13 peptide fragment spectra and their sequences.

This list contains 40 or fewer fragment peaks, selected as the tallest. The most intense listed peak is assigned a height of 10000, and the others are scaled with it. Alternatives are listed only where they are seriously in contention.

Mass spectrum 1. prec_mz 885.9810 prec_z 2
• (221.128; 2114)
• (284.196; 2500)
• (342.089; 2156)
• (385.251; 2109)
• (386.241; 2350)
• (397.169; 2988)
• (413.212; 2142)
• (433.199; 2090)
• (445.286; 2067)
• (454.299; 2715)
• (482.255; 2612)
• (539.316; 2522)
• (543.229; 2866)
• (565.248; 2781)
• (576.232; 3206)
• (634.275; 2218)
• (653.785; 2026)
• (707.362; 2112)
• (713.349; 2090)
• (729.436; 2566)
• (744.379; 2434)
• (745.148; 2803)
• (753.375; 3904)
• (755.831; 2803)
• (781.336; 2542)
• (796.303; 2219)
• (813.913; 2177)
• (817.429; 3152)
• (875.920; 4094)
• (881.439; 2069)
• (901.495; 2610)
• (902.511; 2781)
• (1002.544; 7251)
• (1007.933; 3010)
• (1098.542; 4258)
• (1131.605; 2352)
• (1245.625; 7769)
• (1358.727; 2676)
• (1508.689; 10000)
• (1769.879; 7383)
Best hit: GILEINETSSVLEAAPK, 90%
PTMs: none | Formula: C77H131N19O28 | Precursor neutral mass: 1769.947 Da | Order taken from the database: G1-L3, S9-E13, A14-K17
Annotated peaks:
  284.196 b3
  386.241 y4
  744.379 y14^2+
  901.495 y9
  1002.544 y10
  1131.605 y11
  1245.625 y12
  1358.727 y13

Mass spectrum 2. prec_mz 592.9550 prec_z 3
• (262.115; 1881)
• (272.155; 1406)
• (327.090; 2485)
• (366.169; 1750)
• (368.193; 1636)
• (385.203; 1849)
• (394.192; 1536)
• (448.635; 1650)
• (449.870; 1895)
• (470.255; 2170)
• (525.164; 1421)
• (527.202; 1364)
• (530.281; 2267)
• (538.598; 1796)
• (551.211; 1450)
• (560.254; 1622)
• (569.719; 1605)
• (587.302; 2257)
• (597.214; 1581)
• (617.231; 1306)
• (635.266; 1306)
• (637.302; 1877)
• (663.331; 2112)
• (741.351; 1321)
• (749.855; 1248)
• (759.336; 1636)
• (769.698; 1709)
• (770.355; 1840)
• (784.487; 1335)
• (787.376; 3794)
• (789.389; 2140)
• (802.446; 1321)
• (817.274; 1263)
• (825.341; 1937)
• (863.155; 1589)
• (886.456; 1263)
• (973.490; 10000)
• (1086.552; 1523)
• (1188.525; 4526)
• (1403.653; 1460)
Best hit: IFNDNSLSVEAFQHR, 90%
PTMs: none | Formula: C78H117N23O25 | Precursor neutral mass: 1775.843 Da | Order taken from the database: I1-S6, E10-A11, F12-R15
Annotated peaks:
  394.192 y6^2+
  587.302 y4
  749.855 y13-H2O^2+
  770.355 y6-NH3
  787.376 y6
  886.456 y7
  973.490 y8
  1086.552 y9

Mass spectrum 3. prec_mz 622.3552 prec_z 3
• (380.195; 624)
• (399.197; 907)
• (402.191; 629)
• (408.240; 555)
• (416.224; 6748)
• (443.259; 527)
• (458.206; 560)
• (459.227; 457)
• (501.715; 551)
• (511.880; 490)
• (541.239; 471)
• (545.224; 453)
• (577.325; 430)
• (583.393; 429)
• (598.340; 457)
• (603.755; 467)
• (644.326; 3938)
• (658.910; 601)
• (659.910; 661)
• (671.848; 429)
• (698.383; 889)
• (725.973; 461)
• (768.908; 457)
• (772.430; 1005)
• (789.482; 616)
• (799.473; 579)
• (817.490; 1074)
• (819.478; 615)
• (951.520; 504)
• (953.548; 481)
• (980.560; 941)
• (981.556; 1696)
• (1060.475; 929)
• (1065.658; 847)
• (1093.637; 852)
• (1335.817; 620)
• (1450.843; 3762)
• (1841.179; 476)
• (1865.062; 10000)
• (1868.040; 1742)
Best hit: SIRIIFSYIKLDPGSR, 90%
PTMs: none | Formula: C86H141N23O23 | Precursor neutral mass: 1864.044 Da | Order taken from the database: S1-I4, F6-S7, K10-D12, P13-R16
Annotated peaks:
  399.197 y4-NH3
  416.224 y4
  443.259 y8^2+
  583.393 b5
  658.910 b11-H2O^2+
  698.383 y12^2+
  772.430 y7
  799.473 b7-H2O
  817.490 b7
  980.560 b8
  1093.637 b9
  1865.062 precursor

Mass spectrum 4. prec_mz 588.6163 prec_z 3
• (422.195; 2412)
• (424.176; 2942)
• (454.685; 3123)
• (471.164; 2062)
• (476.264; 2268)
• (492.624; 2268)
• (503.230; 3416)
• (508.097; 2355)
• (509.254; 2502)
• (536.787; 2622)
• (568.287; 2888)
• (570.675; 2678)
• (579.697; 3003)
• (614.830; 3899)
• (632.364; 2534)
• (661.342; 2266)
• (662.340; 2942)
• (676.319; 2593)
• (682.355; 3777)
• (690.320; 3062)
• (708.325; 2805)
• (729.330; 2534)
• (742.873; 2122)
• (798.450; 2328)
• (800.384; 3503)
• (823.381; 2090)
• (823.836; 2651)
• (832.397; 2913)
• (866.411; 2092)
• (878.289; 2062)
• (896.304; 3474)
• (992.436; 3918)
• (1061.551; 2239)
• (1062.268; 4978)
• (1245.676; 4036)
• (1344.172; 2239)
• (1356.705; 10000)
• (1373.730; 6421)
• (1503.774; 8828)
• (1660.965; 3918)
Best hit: TC(cam)EQALEHLEHQLR, 90%
PTMs: carbamidomethylation on C2 | Formula: C73H118N24O25S | Precursor neutral mass: 1762.827 Da | Order taken from the database: T1-E3, A5-L6, E7-L9, E10-R14
Annotated peaks:
  614.830 y10-NH3^2+
  682.355 y5
  742.873 y12-H2O^2+
  823.381 y13-NH3^2+
  1061.551 y8
  1245.676 y10
  1356.705 y11-NH3
  1373.730 y11

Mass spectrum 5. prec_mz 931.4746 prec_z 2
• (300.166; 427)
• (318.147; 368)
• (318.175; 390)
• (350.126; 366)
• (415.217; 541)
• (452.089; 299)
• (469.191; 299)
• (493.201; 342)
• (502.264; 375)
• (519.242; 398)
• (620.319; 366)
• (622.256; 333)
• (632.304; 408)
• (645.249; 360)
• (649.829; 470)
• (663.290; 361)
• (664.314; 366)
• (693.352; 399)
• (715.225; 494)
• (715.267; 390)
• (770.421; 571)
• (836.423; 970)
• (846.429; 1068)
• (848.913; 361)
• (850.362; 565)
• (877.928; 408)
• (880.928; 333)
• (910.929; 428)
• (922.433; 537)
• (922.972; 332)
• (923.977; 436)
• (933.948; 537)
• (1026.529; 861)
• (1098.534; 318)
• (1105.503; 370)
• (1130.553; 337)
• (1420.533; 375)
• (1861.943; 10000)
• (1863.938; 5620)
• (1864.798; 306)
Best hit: GLFPFHHQQIGYVYR, 90%
PTMs: none | Formula: C90H124N24O20 | Precursor neutral mass: 1860.935 Da | Order taken from the database: G1-L2, F3-H7, I10-R15
Annotated peaks:
  770.421 y6
  836.423 b7
  846.429 y13^2+
  922.972 precursor-NH3^2+
  1026.529 y8
  1861.943 precursor

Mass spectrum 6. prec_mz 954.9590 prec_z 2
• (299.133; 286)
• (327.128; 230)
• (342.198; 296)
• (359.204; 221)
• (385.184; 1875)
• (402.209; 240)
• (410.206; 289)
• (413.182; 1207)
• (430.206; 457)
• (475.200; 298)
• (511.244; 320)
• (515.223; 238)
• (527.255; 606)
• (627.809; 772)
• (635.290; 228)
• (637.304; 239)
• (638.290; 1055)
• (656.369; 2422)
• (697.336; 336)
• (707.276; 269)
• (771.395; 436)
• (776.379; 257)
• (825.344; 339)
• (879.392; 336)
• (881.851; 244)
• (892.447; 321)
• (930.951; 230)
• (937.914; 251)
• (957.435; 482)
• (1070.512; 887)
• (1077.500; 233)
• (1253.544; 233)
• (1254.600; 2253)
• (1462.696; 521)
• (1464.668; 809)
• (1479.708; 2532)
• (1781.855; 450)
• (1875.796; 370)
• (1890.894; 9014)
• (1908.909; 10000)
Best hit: QPGFPQPSPSDDPSLSPR, 90%
PTMs: none | Formula: C83H125N23O29 | Precursor neutral mass: 1907.903 Da | Order taken from the database: Q1-F4, P7-S8, P9-D11, P13-L15, S16-R18
Annotated peaks:
  359.204 y3
  410.206 internal PQPS
  413.182 b4-NH3
  430.206 b4
  527.255 b5
  627.809 y12^2+
  637.304 b6-H2O
  638.290 b6-NH3
  656.369 y6
  771.395 y7
  1070.512 y10
  1253.544 b12
  1254.600 y12
  1462.696 y14-NH3
  1479.708 y14
  1908.909 precursor

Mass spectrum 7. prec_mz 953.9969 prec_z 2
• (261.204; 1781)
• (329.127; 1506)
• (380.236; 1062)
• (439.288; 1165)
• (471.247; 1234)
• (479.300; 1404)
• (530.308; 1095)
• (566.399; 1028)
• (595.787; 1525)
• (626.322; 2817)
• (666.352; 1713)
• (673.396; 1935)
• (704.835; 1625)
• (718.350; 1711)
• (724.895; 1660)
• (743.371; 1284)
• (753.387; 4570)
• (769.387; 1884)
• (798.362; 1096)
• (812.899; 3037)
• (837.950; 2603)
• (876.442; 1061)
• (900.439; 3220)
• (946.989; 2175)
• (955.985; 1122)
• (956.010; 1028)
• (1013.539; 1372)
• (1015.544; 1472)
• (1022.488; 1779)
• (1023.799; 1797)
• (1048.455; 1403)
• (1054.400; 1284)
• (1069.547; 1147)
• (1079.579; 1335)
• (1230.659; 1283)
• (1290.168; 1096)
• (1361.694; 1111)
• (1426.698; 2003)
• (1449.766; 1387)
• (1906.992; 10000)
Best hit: SMQLPVTHLFSFGLSSR, 90%
PTMs: none | Formula: C86H135N23O24S | Precursor neutral mass: 1905.979 Da | Order taken from the database: S1-V6, T7-H8, F12-R17
Annotated peaks:
  329.127 b3-H2O
  626.322 y11^2+
  666.352 y6
  753.387 y7
  876.442 b8-H2O
  900.439 y8
  1013.539 y9

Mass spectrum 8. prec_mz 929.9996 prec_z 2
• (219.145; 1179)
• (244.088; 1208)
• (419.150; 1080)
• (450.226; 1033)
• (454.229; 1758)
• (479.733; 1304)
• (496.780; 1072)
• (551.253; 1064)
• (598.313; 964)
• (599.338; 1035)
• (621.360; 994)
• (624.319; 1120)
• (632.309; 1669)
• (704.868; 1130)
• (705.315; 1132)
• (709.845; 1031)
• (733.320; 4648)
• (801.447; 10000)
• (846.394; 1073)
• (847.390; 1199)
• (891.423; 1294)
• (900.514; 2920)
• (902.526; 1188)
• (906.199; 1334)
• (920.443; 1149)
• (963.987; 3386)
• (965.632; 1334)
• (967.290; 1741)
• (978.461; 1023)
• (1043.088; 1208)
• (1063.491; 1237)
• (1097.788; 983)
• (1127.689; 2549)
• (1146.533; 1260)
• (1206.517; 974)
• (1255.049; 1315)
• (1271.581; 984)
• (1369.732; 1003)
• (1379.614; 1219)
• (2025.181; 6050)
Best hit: DVQFNEIIVPTLDTVR, 90%
PTMs: none | Formula: C83H135N21O27 | Precursor neutral mass: 1857.985 Da | Order taken from the database: D1-E6, P10-L12, D13-R16
Annotated peaks:
  705.315 a6
  733.320 b6
  801.447 y7
  846.394 b7
  900.514 y8
  1369.732 b12

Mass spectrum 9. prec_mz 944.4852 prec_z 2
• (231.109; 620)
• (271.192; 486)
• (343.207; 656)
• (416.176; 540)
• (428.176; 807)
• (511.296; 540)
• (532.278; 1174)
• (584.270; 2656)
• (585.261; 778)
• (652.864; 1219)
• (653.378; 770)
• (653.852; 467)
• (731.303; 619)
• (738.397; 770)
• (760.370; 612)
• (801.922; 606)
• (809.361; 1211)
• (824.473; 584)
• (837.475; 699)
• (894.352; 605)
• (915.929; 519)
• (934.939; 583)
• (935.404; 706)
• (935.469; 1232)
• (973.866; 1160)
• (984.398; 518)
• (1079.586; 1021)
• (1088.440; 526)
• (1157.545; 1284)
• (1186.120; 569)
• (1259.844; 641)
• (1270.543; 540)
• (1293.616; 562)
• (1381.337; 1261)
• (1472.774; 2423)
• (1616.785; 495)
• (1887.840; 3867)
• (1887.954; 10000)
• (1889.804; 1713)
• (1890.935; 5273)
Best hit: ASQEPAPQPGTDVVPAAPR, 90%
PTMs: none | Formula: C81H130N24O28 | Precursor neutral mass: 1886.956 Da | Order taken from the database: A1-E4, P5-A6, P7-Q8, P9-T11, D12-V14, P15-A16, P18-R19
Annotated peaks:
  343.207 y3
  416.176 b4
  511.296 y5
  584.270 b6
  652.864 y13^2+
  824.473 y8
  935.469 precursor-H2O^2+
  1079.586 y11
  1472.774 y15
  1616.785 b17
  1887.954 precursor

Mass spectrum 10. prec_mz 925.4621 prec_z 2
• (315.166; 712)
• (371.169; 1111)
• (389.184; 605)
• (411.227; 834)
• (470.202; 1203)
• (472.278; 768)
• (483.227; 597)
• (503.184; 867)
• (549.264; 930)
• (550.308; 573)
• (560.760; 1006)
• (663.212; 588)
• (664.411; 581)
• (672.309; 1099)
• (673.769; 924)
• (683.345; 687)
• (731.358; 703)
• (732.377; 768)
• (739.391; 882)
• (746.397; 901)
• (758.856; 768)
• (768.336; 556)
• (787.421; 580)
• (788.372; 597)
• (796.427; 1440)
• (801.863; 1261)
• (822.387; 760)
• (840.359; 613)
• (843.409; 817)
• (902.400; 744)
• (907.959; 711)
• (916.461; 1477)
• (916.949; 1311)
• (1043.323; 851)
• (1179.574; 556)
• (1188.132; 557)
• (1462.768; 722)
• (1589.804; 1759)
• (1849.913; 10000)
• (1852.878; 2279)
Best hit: EMKPWDAFVGLDNTVK, 90%
PTMs: none | Formula: C84H128N20O25S | Precursor neutral mass: 1848.910 Da | Order taken from the database: E1-M2, P4-W5, D6-V9, G10-K16
Annotated peaks:
  371.169 b3-H2O
  389.184 b3
  672.309 b5
  731.358 y13^2+
  746.397 y7
  840.359 b7-H2O
  843.409 b15-H2O^2+
  916.461 precursor-H2O^2+
  916.949 precursor-NH3^2+
  1589.804 y14

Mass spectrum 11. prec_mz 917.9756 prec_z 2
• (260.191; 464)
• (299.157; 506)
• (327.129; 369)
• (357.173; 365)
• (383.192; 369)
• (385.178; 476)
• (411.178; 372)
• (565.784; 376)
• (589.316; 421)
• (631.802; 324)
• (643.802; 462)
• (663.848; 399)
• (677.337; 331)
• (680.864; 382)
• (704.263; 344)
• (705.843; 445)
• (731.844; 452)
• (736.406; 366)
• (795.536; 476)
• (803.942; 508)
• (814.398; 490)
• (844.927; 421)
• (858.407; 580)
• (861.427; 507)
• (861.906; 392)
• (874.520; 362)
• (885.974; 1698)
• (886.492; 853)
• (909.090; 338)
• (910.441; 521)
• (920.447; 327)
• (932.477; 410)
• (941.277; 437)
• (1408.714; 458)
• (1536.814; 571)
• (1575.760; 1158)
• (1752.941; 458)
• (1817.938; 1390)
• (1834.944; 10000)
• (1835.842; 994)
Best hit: LDALQDTGM(ox)NHHLLLK, 90%
PTMs: oxidation on M9 | Formula: C79H131N23O25S | Precursor neutral mass: 1833.937 Da | Order taken from the database: D2-G8, N10-L13
Annotated peaks:
  731.844 b13^2+
  814.398 b8
  844.927 b15^2+
  861.427 y15^2+
  874.520 y7
  885.974 precursor-CH4SO^2+
  1575.760 b14
  1834.944 precursor

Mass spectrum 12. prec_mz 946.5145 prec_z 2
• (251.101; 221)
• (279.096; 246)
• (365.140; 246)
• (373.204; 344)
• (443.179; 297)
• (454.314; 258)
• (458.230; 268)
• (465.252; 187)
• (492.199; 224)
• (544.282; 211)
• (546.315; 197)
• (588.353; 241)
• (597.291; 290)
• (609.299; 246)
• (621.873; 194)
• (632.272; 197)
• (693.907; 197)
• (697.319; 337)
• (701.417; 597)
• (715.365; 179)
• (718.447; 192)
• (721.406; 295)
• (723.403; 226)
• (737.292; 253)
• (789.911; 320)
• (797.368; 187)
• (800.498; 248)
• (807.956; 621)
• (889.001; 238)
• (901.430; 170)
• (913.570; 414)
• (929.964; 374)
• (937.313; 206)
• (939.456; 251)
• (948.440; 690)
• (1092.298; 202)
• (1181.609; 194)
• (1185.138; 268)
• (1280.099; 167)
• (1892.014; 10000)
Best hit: DYNVSANSKLVIITAGAR, 90%
PTMs: none | Formula: C82H138N24O27 | Precursor neutral mass: 1891.014 Da | Order taken from the database: N3-V4, S5-A6, N7-K9, I13-R18
Annotated peaks:
  251.101 a2
  279.096 b2
  365.140 a3
  458.230 y5-NH3
  492.199 b4
  588.353 y6
  621.873 y12^2+
  632.272 b6-H2O
  701.417 y7
  800.498 y8
  889.001 y17^2+
  913.570 y9
  1892.014 precursor

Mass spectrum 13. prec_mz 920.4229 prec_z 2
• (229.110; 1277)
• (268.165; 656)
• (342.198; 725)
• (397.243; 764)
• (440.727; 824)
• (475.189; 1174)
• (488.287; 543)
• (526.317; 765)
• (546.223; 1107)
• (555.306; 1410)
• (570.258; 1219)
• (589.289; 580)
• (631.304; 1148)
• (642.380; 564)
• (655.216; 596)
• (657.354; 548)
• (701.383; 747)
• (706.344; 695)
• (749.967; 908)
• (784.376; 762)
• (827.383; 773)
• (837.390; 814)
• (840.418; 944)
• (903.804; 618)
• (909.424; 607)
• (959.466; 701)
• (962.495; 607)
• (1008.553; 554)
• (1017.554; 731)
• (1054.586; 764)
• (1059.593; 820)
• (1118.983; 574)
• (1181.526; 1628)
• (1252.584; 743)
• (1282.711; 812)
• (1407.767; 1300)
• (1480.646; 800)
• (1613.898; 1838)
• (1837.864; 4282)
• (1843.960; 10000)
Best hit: LDLMDAGTDAMDVLM(ox)GR, 85%; or LDLMDAGTDAM(ox)DVLMGR, 5%
PTMs: oxidation on M15 | Formula: C74H126N20O28S3 | Precursor neutral mass: 1838.831 Da | Order taken from the database: L1-L3, M4-D5, G7-A10, D12-R17
Annotated peaks, assuming the first:
  342.198 b3
  570.258 b5-H2O
  706.344 y6
  837.390 y7
  1181.526 y11
  1252.584 y12
  1480.646 y14-H2O

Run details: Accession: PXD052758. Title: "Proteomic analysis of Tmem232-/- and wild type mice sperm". The sample derives from Mus musculus. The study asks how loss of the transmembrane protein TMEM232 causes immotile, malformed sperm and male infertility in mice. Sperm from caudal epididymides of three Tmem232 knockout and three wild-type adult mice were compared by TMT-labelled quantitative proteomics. The protein sample was treated with trypsin for digestion. Measurements were performed with timsTOF Pro as the instrument. The peak lists were processed by MaxQuant, which moves fragments of known charge to their 1+ m/z.